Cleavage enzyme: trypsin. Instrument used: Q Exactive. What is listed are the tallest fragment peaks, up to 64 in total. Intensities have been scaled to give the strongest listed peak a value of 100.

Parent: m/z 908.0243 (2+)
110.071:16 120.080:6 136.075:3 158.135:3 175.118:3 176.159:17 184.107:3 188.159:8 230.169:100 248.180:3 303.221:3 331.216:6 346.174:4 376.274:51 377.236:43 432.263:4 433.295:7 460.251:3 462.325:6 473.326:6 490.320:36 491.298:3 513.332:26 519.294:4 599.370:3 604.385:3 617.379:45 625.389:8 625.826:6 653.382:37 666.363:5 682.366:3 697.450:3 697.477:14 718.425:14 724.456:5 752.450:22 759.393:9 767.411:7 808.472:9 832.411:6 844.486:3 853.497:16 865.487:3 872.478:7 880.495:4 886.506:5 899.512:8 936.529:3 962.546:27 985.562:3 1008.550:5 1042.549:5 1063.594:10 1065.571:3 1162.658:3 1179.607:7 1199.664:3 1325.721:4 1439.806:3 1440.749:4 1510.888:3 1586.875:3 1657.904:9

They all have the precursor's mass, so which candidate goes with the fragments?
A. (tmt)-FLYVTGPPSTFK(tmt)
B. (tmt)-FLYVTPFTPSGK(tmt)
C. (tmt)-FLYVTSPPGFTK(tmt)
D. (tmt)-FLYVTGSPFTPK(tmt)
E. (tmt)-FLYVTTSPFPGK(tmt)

Choose B, (tmt)-FLYVTPFTPSGK(tmt). The counts of b and y ions that match are 12 for A, 14 for B, 11 for C, 12 for D and 12 for E.

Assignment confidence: 99%
Fragment ions:
m/z 120.080: Imm-F
m/z 136.075: Imm-Y
m/z 230.169: whole tag
m/z 346.174: int(TPF)
m/z 376.274: y1
m/z 377.236: b1
m/z 433.295: y2
m/z 462.325: a2
m/z 490.320: b2
m/z 599.370: y4-H2O
m/z 617.379: y4
m/z 625.389: a3
m/z 653.382: b3
m/z 718.425: y5
m/z 724.456: a4
m/z 752.450: b4
m/z 853.497: b5
m/z 865.487: y6
m/z 899.512: precursor-NH3^2
m/z 962.546: y7
m/z 1063.594: y8
m/z 1162.658: y9
m/z 1325.721: y10